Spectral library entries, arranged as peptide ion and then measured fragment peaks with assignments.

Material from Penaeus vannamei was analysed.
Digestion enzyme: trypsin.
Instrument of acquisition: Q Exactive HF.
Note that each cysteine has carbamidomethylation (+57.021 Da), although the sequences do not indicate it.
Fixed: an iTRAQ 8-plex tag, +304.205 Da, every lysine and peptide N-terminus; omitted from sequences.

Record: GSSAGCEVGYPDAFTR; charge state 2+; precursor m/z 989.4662
  494.272 (100) [y4]
  1673.723 (50)
  706.353 (32) [y6]
  203.184 (32)
  362.227 (31) [b1]
  926.438 (26) [y8]
  953.425 (22) [b7]
  175.119 (21) [y1]
  147.110 (21)
  1272.579 (18) [b10]
  141.093 (17)
  221.194 (17)
  1025.505 (17) [y9]
  1109.515 (17) [b9]
  449.260 (16) [b2]
  1831.833 (15)
  1371.608 (14) [y12]
  1052.494 (14) [b8]
  536.292 (13) [b3]
  607.330 (12) [b4]
  1484.654 (11) [b12]
  980.462 (11) [p-H2O++]
  1616.709 (10) [y15]
  1832.800 (9)
  689.324 (9) [y6-NH3]
  284.124 (9) [int. PDA]
  664.352 (9) [b5]
  1529.665 (9) [y14]
  205.190 (9)
  1442.631 (9) [y13]
  1244.571 (9)
  421.266 (8) [a2]
  518.283 (8) [b3-H2O]
  259.140 (7) [y2-NH3]
  1757.732 (7)
  869.415 (7) [y7]
  579.336 (7) [a4]
  431.251 (7) [b2-H2O]
  305.206 (6)
  136.076 (6) [imm(Y)]
  824.385 (6) [b6]
  149.116 (6)
  159.105 (6)
  1154.536 (6) [y10]
  508.297 (6) [a3]
  423.236 (6) [y3]
  276.168 (5) [y2]
  213.087 (5) [int. PD]
  589.317 (5) [b4-H2O]
  223.201 (5)
  1314.580 (5) [y11]
  1813.811 (5)
  406.205 (5) [y3-NH3]
  925.432 (4) [a7]
  796.390 (4) [a6]
  1833.837 (4)
  139.087 (4)
  431.191 (4) [int. PDAF]
  1655.716 (4)
  1024.504 (4) [a8]
  592.274 (3) [y5-NH3]
  609.301 (3) [y5]
  1829.813 (3)
  158.093 (3) [y1-NH3]
  112.087 (3) [imm(R-NH3)]
  190.152 (3)
  1245.592 (3)
  201.182 (3)
  1531.663 (3)
  971.456 (3)
  403.198 (3)
  733.374 (3)
  1755.724 (2)
  1271.579 (2)
  852.389 (2) [y7-NH3]
  646.327 (2)
  157.097 (2) [int. VG]
  477.245 (2) [y4-NH3]
  532.242 (2) [int. PDAFT]
  387.144 (2)
  944.458 (2)
  301.417 (2)
  967.940 (2)
  909.407 (2) [y8-NH3]
  952.425 (2)
  450.257 (2)
  1812.812 (2)
  219.193 (2)
  476.261 (2) [y4-H2O]
  514.230 (2)
  591.293 (2) [y5-H2O]
  1555.703 (2) [b13]
  157.109 (2) [y1-H2O]
  316.104 (2)
  103.088 (1)
  561.331 (1)
  1254.578 (1) [b10-H2O]
  1227.588 (1)
  1027.517 (1)
  219.113 (1) [int. AF]
Posterior probability: 99%

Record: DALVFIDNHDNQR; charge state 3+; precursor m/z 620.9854
  418.293 (100)
  604.356 (55) [b3]
  110.072 (46) [imm(H)]
  489.331 (43)
  491.272 (39) [b2]
  305.208 (36)
  451.316 (34)
  219.193 (32)
  703.425 (30) [b4]
  201.182 (29)
  420.233 (25) [b1]
  376.244 (24)
  147.110 (24)
  145.099 (23)
  141.093 (22)
  200.103 (21)
  898.375 (21) [y7]
  221.194 (21)
  136.076 (21)
  175.119 (20) [y1]
  203.184 (19)
  532.242 (17) [y4]
  271.141 (17)
  417.222 (17) [y3]
  783.352 (17) [y6]
  188.147 (16)
  163.112 (15)
  159.104 (14)
  143.101 (14)
  850.497 (14) [b5]
  323.220 (13)
  1011.460 (12) [y8]
  342.177 (11)
  390.298 (10)
  564.404 (10)
  1158.544 (10) [y9]
  669.308 (10) [y5]
  184.134 (10)
  165.102 (9)
  139.087 (9)
  256.165 (9)
  153.107 (9)
  404.275 (9)
  157.097 (9)
  455.263 (9)
  159.091 (9)
  205.191 (9)
  434.253 (9)
  149.117 (9)
  313.185 (8)
  156.076 (8)
  576.362 (8) [a3]
  145.110 (8)
  223.201 (8)
  427.268 (8)
  507.270 (8)
  276.136 (8)
  602.310 (7)
  171.077 (7)
  143.111 (7)
  230.115 (7)
  375.153 (7)
  592.358 (7)
  335.158 (7) [y5++]
  402.245 (7)
  162.095 (6)
  507.344 (6)
  279.172 (6)
  253.081 (6)
  304.225 (6)
  392.181 (6) [y6++]
  966.560 (6)
  784.366 (6)
  851.510 (6)
  603.345 (6)
  211.145 (5)
  440.281 (5)
  418.231 (5)
  344.231 (5)
  160.088 (5)
  101.072 (5) [imm(Q)]
  779.423 (5)
  233.166 (5)
  461.336 (5)
  605.973 (5)
  410.241 (5)
  881.366 (5) [y7-NH3]
  529.249 (5)
  666.341 (5)
  161.111 (5)
  506.233 (5) [y8++]
  804.445 (5)
  600.305 (5)
  274.139 (4)
  615.319 (4) [p-NH3+++]
  158.081 (4)
  421.244 (4)
  391.160 (4)
  438.239 (4)
  187.127 (4)
Posterior probability: 99%

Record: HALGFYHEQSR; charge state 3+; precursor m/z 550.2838
  683.345 (100)
  418.293 (59)
  110.071 (38) [imm(H)]
  221.636 (37) [b1++]
  472.249 (31)
  305.208 (27)
  310.137 (24)
  141.093 (23)
  201.182 (22)
  219.193 (21)
  203.183 (21)
  147.110 (21)
  392.124 (20)
  221.194 (19)
  145.100 (19)
  158.081 (19)
  796.430 (19)
  257.156 (18) [b2++]
  136.076 (18) [imm(Y)]
  450.267 (16)
  794.491 (14)
  451.320 (13)
  160.088 (13)
  175.119 (13) [y1]
  656.310 (13) [y5]
  369.255 (13)
  442.267 (13) [b1]
  159.104 (12)
  390.298 (12)
  342.210 (12) [b4++]
  143.101 (11)
  328.658 (11) [y5++]
  374.112 (10)
  163.097 (10)
  519.248 (10) [y4]
  253.079 (10)
  1023.463 (9) [y8]
  157.097 (9)
  163.111 (9)
  433.776 (9)
  223.201 (9)
  205.190 (8)
  139.086 (8)
  323.216 (8)
  493.304 (7)
  149.116 (7)
  513.307 (7) [b2]
  433.261 (7)
  819.366 (7) [y6]
  390.211 (7) [y3]
  235.144 (6)
  565.353 (6)
  304.224 (6)
  484.301 (6)
  952.579 (6)
  145.110 (6)
  725.389 (6)
  401.742 (6)
  666.321 (5)
  434.272 (5)
  333.163 (5)
  207.639 (5)
  586.294 (5)
  345.156 (5)
  335.180 (5)
  143.110 (5)
  161.110 (4)
  512.239 (4) [y8++]
  321.200 (4)
  529.276 (4)
  414.271 (4) [a1]
  230.095 (4)
  258.090 (4)
  958.543 (4)
  153.107 (4)
  322.235 (4)
  417.291 (4)
  414.207 (4)
  765.472 (4)
  724.389 (3)
  540.844 (3)
  156.077 (3)
  158.108 (3)
  954.541 (3)
  244.142 (3) [y2-H2O]
  956.560 (3)
  160.116 (3)
  262.151 (3) [y2]
  392.243 (3)
  238.082 (3)
  416.182 (3)
  391.167 (3)
  882.448 (3)
  836.509 (3)
  299.699 (3)
  313.695 (3) [b3++]
  314.161 (3)
  209.104 (3)
  243.157 (3)
  830.478 (3) [b5]
Posterior probability: 85%
Competing matches: HAIGFYHEQSR (15%)